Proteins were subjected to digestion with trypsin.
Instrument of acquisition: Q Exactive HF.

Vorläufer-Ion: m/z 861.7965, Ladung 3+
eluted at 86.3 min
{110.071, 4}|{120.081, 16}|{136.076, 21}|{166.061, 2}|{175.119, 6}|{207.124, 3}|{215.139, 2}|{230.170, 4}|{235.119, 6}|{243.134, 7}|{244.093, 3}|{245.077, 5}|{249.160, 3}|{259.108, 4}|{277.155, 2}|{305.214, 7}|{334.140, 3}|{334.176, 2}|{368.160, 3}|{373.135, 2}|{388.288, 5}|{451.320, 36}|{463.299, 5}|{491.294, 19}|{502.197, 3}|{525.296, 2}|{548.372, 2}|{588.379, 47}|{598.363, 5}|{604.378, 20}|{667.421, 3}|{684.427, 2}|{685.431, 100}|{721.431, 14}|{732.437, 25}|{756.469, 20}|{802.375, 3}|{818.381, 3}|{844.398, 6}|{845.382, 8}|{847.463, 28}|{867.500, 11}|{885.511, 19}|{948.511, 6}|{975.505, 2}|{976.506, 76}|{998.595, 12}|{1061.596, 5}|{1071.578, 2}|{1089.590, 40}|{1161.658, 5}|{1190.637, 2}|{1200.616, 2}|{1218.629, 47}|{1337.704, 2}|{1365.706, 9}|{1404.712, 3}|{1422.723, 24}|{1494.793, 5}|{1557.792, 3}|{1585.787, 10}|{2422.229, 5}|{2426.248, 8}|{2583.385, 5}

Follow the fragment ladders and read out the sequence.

With m/z 861.7965 and charge 3+, the precursor has a neutral mass of 2582.368 Da.

y fragments, read from the C-terminus, starting with one water and one proton (19.018):
y1 451.320: +432.302 = K(+304.21)
y2 588.379: +137.059 = H
y3 685.431: +97.052 = P
y4 756.469: +71.038 = A
y5 885.511: +129.042 = E
y6 998.595: +113.084 = L/I
y7 1161.658: +163.063 = Y
y? 1494.793: +333.135 = possibly F + W (order not shown)
Gap between the last y ion and the whole peptide (MH+): 1088.58 = a gap, left open

Here is the b series, read from the N-terminus and starting from a proton (1.007):
b1 491.294: +490.287 = W with the terminal +304.21
b2 604.378: +113.084 = L/I
b3 732.437: +128.059 = Q
b4 847.463: +115.026 = D
b5 976.506: +129.043 = E
b6 1089.590: +113.084 = L/I
b7 1218.629: +129.039 = E
b8 1365.706: +147.077 = F
b9 1422.723: +57.017 = G
b10 1585.787: +163.064 = Y

The peptide in the match is (tmtpro)-WIQDEIEFGYIEAPHK(tmtpro), at 2582.367 Da by calculation. These steps cannot tell L from I.

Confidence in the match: secure
Fragment assignments: [(451.320, "y_1+"), (588.379, "y_2+"), (685.431, "y_3+"), (756.469, "y_4+"), (885.511, "y_5+"), (998.595, "y_6+"), (1161.658, "y_7+"), (1494.793, "y_10+"), (491.294, "b_1+"), (604.378, "b_2+"), (732.437, "b_3+"), (847.463, "b_4+"), (976.506, "b_5+"), (1089.590, "b_6+"), (1218.629, "b_7+"), (1365.706, "b_8+"), (1422.723, "b_9+"), (1585.787, "b_10+"), (667.421, "y_3-H2O+"), (867.500, "y_5-H2O+"), (1071.578, "b_6-H2O+"), (1200.616, "b_7-H2O+"), (1404.712, "b_9-H2O+"), (463.299, "a_1+"), (948.511, "a_5+"), (1061.596, "a_6+"), (1190.637, "a_7+"), (1337.704, "a_8+"), (1557.792, "a_10+"), (2583.385, "prec+"), (207.124, "internal PH-CO"), (215.139, "internal EI-CO"), (235.119, "internal PH"), (243.134, "internal EI"), (244.093, "internal QD"), (245.077, "internal DE"), (249.160, "internal YI-CO"), (277.155, "internal YI"), (334.140, "internal EFG"), (334.176, "internal GYI"), (368.160, "internal FGY"), (373.135, "internal QDE"), (110.071, "Imm-H"), (120.081, "Imm-F"), (136.076, "Imm-Y"), (305.214, "whole tag")]